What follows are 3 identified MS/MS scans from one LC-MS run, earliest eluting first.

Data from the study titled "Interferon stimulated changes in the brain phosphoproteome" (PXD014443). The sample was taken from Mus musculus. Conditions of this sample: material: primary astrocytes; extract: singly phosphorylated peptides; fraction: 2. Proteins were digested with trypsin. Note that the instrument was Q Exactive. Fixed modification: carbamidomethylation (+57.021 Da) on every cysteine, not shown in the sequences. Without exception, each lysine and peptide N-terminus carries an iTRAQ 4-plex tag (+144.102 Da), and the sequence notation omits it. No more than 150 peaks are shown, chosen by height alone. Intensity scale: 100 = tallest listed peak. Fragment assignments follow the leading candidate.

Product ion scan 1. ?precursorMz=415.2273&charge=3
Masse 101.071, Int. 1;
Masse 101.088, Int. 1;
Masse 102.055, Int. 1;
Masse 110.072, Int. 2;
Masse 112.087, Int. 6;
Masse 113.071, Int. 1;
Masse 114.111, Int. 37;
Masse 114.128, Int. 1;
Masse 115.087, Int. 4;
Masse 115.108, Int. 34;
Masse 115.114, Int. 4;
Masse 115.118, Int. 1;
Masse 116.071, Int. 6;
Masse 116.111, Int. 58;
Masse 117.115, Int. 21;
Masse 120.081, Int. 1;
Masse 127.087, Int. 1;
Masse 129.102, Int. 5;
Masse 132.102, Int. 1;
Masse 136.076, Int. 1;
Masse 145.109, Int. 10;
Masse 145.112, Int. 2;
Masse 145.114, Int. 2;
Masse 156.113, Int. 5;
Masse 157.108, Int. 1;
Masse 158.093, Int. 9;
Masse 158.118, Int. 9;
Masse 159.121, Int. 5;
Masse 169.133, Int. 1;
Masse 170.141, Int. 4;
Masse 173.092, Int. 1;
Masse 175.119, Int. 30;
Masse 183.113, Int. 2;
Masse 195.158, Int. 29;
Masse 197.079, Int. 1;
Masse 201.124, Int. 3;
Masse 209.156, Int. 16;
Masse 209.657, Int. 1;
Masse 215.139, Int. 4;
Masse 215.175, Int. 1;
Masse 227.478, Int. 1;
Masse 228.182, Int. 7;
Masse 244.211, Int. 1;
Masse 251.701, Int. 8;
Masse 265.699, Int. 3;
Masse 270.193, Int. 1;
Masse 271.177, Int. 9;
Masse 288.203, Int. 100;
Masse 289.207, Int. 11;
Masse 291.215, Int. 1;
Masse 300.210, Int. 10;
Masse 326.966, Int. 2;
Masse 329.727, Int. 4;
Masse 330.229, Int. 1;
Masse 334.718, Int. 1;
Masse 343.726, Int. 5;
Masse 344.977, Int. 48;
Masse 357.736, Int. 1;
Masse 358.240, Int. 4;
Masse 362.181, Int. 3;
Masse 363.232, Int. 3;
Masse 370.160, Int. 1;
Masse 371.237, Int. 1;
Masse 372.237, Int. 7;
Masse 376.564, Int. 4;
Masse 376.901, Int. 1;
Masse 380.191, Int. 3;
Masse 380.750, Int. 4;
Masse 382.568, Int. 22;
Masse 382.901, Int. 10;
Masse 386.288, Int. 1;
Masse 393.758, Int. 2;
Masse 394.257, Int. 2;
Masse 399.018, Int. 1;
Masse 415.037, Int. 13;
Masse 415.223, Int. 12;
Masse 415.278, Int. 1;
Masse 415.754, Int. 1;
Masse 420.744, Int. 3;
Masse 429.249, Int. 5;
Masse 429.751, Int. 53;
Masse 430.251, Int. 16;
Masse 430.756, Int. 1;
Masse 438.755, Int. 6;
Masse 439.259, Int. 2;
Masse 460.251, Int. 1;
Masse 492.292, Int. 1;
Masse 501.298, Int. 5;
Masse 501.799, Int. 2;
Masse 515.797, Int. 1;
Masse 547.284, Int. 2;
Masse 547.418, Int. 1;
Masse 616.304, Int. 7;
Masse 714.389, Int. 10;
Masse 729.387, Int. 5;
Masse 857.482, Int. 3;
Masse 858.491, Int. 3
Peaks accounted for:
- 112.087: imm. R-NH3
- 114.111: reporter ion
- 115.108: reporter ion
- 115.114: reporter ion
- 115.118: reporter ion
- 116.111: reporter ion
- 117.115: reporter ion
- 145.109: cleaved tag
- 157.108: y1-H2O
- 158.093: y1-NH3
- 175.119: y1
- 209.156: b1++
- 209.657: b1++ iso1
- 265.699: b2++
- 270.193: y2-H2O
- 271.177: y2-NH3
- 288.203: y2
- 289.207: y2 iso1
- 300.210: b3-H3PO4++
- 343.726: b4-H3PO4++
- 372.237: b5-H3PO4++
- 382.568: p-H3PO4+++
- 382.901: p-H3PO4+++ iso1
- 429.751: b6-H3PO4++
- 430.251: b6-H3PO4++ iso1
- 430.756: b6-H3PO4++ iso2
- 460.251: y4
- 547.284: y5
- 616.304: y6-H3PO4
- 729.387: y7-H3PO4
- 858.491: b6-H3PO4
Match: KLS(+79.97)SGDLR
How sure: 98%
Elemental formula: C44[13C]6H91N14[15N]2O18P
Intensity explained: 65%
Source protein: Pleckstrin homology-like domain family B member 1 (Phldb1, Q6PDH0)
Taxon: Mus musculus

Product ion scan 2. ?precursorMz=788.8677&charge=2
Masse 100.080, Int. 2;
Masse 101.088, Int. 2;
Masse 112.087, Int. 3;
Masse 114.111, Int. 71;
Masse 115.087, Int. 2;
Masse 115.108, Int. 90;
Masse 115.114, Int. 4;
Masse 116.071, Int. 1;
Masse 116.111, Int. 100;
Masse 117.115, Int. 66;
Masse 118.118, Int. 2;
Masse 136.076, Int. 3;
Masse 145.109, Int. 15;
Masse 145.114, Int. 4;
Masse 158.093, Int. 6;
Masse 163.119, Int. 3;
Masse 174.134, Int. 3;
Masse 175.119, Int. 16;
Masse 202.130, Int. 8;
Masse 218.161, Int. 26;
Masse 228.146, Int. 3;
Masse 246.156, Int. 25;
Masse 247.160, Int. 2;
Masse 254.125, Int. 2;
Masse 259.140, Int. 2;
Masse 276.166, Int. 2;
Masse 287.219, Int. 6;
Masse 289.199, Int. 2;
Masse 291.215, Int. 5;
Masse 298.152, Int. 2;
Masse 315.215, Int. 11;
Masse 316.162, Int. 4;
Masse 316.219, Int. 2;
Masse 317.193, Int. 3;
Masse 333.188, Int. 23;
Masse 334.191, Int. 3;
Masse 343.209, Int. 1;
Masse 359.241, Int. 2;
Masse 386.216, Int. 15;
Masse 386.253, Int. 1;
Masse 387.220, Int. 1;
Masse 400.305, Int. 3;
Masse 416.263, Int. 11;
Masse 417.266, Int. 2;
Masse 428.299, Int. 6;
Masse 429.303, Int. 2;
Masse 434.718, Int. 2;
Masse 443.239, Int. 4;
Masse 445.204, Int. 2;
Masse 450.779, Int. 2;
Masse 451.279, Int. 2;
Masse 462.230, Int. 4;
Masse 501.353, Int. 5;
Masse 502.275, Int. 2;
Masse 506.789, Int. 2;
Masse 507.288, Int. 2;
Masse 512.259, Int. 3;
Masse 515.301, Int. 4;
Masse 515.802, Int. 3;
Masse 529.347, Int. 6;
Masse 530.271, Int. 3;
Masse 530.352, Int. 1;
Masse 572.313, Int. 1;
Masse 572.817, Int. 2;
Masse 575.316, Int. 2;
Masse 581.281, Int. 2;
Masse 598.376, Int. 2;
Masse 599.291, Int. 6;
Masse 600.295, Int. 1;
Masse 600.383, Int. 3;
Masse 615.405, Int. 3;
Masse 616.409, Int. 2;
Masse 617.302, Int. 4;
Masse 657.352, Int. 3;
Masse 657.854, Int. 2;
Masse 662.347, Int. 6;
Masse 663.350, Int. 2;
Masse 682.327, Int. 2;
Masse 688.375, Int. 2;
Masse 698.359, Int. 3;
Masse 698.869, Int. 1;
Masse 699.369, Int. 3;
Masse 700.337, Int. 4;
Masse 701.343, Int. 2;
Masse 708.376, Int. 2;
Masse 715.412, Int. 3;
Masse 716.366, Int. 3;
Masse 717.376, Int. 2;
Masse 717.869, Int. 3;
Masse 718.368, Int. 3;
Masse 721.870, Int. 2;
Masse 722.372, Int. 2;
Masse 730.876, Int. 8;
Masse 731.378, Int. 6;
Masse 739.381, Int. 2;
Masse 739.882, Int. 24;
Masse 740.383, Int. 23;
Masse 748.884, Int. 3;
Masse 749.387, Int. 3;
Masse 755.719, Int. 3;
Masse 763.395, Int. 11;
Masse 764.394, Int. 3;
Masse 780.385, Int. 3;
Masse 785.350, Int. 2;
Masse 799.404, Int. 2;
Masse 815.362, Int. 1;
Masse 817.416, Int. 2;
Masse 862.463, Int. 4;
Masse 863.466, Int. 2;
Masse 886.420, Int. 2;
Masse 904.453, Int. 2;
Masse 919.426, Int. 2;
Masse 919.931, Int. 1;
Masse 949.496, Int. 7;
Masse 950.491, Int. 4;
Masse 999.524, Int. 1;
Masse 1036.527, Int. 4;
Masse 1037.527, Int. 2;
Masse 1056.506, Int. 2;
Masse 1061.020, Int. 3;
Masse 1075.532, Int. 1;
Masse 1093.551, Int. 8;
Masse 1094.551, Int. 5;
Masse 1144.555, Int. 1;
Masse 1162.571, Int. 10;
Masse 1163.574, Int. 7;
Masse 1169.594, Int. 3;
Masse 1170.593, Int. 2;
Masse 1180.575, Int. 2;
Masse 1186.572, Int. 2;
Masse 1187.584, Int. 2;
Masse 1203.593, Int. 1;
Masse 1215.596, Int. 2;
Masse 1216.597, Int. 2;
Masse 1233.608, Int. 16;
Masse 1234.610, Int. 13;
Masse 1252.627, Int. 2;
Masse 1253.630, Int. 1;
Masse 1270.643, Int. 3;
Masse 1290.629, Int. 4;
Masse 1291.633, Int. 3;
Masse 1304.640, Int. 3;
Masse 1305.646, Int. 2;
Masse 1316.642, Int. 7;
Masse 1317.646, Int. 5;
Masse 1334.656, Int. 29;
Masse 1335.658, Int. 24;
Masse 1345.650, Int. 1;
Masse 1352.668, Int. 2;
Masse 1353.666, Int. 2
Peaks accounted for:
- 112.087: imm. R-NH3
- 114.111: reporter ion
- 115.108: reporter ion
- 115.114: reporter ion
- 116.111: reporter ion
- 117.115: reporter ion
- 118.118: reporter ion iso1
- 145.109: cleaved tag
- 158.093: y1-NH3
- 175.119: y1
- 218.161: a1
- 246.156: b1
- 247.160: b1 iso1
- 259.140: y2-NH3
- 276.166: y2
- 289.199: a2
- 316.162: y3-NH3
- 317.193: b2
- 333.188: y3
- 334.191: y3 iso1
- 386.216: b3-H3PO4
- 387.220: b3-H3PO4 iso1
- 443.239: b4-H3PO4
- 445.204: y4-NH3
- 462.230: y4
- 530.271: b5-H3PO4
- 575.316: y5
- 617.302: b6-H3PO4
- 662.347: y6
- 663.350: y6 iso1
- 716.366: b7-H3PO4
- 717.376: b7-H3PO4 iso1
- 739.882: p-H3PO4++
- 740.383: p-H3PO4++ iso1
- 763.395: y7
- 764.394: y7 iso1
- 817.416: b8-H3PO4
- 862.463: y8
- 863.466: y8 iso1
- 904.453: b9-H3PO4
- 949.496: y9
- 950.491: y9 iso1
- 1036.527: y10
- 1037.527: y10 iso1
- 1075.532: y11-H2O
- 1093.551: y11
- 1094.551: y11 iso1
- 1162.571: y12-H3PO4
- 1163.574: y12-H3PO4 iso1
- 1203.593: b12-H3PO4
- 1233.608: y13-H3PO4
- 1234.610: y13-H3PO4 iso1
- 1304.640: b13-H3PO4
- 1305.646: b13-H3PO4 iso1
Match: TAS(+79.97)GSSVTSLEGTR
How sure: 99%
Elemental formula: C57[13C]3H106N18[15N]O28P
Intensity explained: 67%
Source protein: Protein NDRG1 (Ndrg1, Q62433)
Taxon: Mus musculus

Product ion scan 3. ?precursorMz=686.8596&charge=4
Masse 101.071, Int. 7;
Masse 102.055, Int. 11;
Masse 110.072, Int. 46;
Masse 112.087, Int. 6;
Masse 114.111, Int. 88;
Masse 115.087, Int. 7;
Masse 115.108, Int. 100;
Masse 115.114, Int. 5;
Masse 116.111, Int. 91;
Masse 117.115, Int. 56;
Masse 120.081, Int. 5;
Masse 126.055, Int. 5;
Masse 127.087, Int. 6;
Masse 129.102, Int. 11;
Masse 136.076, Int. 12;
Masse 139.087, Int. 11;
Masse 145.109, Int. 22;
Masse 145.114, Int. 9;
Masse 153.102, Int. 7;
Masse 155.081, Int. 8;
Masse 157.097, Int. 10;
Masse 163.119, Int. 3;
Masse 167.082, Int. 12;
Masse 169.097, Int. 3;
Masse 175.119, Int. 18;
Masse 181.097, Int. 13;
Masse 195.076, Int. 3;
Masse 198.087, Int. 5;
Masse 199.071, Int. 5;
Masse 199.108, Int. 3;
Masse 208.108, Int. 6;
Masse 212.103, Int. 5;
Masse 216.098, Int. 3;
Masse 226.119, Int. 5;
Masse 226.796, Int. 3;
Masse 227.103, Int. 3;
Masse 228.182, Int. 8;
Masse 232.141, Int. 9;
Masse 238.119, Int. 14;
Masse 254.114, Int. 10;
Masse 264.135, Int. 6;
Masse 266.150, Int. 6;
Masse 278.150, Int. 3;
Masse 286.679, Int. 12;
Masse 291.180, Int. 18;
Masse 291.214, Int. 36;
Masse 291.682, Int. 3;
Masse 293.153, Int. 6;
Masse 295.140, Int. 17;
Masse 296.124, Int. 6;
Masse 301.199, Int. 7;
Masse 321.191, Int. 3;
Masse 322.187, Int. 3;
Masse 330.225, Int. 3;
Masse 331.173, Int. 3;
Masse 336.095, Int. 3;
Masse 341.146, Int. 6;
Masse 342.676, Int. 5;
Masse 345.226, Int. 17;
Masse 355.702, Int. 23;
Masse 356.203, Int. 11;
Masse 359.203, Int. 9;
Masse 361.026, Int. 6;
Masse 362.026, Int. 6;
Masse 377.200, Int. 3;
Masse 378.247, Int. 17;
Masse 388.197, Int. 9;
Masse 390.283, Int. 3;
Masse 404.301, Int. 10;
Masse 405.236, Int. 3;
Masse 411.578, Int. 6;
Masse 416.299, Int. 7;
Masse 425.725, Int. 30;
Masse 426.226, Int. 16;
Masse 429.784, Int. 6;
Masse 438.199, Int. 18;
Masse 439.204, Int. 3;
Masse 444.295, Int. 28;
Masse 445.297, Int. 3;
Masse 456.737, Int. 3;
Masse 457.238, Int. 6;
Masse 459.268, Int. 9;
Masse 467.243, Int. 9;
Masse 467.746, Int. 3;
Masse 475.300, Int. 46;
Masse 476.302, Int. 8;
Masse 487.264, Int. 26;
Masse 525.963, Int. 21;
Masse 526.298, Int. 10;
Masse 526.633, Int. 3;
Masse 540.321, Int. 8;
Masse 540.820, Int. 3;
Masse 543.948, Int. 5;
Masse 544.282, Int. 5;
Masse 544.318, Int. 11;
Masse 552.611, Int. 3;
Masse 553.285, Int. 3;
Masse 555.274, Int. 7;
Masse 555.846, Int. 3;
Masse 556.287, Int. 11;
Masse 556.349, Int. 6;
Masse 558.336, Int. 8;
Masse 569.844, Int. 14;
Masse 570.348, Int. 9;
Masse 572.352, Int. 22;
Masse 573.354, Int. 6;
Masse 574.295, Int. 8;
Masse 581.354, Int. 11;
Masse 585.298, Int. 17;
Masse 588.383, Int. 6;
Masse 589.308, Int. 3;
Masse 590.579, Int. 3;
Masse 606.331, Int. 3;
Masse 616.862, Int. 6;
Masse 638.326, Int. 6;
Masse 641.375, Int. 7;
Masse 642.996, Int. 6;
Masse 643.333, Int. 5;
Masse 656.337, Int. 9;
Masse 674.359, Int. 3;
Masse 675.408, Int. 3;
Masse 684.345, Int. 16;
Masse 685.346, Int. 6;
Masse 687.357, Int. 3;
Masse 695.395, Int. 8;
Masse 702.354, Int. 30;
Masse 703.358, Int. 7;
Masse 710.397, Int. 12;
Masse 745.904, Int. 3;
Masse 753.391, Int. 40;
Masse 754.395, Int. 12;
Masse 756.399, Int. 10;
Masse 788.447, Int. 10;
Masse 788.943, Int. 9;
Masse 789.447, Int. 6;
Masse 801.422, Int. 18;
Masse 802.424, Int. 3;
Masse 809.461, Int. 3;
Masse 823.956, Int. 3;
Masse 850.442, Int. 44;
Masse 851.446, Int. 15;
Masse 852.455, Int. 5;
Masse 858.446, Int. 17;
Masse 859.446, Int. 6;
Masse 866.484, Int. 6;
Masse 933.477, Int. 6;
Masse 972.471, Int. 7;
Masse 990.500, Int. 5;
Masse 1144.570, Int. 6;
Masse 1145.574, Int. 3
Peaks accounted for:
- 101.071: imm. Q
- 102.055: imm. E
- 110.072: imm. H
- 114.111: reporter ion
- 115.108: reporter ion
- 115.114: reporter ion
- 116.111: reporter ion
- 117.115: reporter ion
- 145.109: cleaved tag
- 232.141: b1
- 286.679: y4++
- 291.180: b4++
- 291.214: y1
- 291.682: b4++ iso1
- 321.191: y5-H3PO4++
- 341.146: int(PQD)
- 345.226: b2
- 355.702: b5++
- 356.203: b5++ iso1
- 378.247: y2
- 405.236: b6++
- 416.299: a3
- 438.199: int(PPQD)
- 439.204: int(PPQD) iso1
- 444.295: b3
- 445.297: b3 iso1
- 475.300: y3
- 476.302: y3 iso1
- 525.963: b12+++
- 526.298: b12+++ iso1
- 526.633: b12+++ iso2
- 558.336: int(EVGK)
- 569.844: b8++
- 570.348: b8++ iso1
- 572.352: y4
- 573.354: y4 iso1
- 581.354: b4
- 641.375: y5-H3PO4
- 710.397: b5
- 756.399: y6-H3PO4
- 788.447: b12++
- 788.943: b12++ iso1
- 789.447: b12++ iso2
- 809.461: b6
- 866.484: b7
- 972.471: y8-H3PO4
Match: SLVHEVGKPPQDVTDDS(+79.97)PPSK
How sure: 90%
Elemental formula: C108[13C]9H191N29[15N]3O41P
Intensity explained: 51%
Source protein: Msx2-interacting protein (Spen, Q62504)
Taxon: Mus musculus